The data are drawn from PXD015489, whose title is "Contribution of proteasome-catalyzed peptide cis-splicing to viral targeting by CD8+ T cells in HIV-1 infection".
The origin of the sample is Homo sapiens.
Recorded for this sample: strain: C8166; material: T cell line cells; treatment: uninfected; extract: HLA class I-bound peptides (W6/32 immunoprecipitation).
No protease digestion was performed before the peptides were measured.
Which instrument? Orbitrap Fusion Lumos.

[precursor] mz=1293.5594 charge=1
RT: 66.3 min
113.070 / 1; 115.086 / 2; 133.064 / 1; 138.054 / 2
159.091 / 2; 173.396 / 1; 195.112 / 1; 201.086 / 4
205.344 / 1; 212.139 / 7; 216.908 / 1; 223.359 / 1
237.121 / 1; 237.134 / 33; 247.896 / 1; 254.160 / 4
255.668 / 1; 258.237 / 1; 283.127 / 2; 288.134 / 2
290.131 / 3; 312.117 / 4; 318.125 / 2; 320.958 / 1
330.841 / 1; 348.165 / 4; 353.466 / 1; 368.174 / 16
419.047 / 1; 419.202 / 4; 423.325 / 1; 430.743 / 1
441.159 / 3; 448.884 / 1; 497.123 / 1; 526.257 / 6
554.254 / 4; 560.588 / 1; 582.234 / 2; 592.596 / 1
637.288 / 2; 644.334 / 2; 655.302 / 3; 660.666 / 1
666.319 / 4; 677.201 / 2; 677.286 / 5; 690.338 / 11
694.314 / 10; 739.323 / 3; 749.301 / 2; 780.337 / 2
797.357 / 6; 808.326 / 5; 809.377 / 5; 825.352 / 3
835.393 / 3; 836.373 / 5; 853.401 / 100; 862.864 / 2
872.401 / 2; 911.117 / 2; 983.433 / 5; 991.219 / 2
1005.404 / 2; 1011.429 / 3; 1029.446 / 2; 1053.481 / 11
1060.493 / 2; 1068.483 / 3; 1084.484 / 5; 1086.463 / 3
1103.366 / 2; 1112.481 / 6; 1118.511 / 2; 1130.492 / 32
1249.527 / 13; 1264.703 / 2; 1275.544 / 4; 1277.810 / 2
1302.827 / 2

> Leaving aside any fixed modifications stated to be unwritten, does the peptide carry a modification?
Yes; cyclisation to pyroglutamate on the N-terminus.

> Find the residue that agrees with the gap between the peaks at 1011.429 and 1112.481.
Delta = 101.052; match: threonine (T) (residue mass 101.048).

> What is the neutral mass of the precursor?
Taking the proton mass 1.00728 off the m/z and then multiplying by 1 gives 1292.552 Da.

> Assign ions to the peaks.
159.091 (imm W), 201.086 (int. EA), 254.160 (int. PR), 283.127 (y2), 288.134 (int. WT), 290.131 (int. MW-CO), 312.117 (b3), 318.125 (int. MW), 441.159 (b4), 582.234 (y4-H2O), 666.319 (a6), 677.286 (b6-NH3), 694.314 (b6), 739.323 (y5-NH3), 797.357 (a7), 808.326 (b7-NH3), 825.352 (b7), 835.393 (y6-H2O), 836.373 (y6-NH3), 853.401 (y6), 983.433 (a8), 1011.429 (b8), 1053.481 (y8), 1084.484 (a9), 1112.481 (b9), 1275.544 (p-H2O)

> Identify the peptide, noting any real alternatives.
[Gln->pyro-Glu]-QEAEPRMWTY
Conf.: very high

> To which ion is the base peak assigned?
The peak at m/z 853.401 is assigned to y6, which represents the last 6 residues (PRMWTY), charge 1+.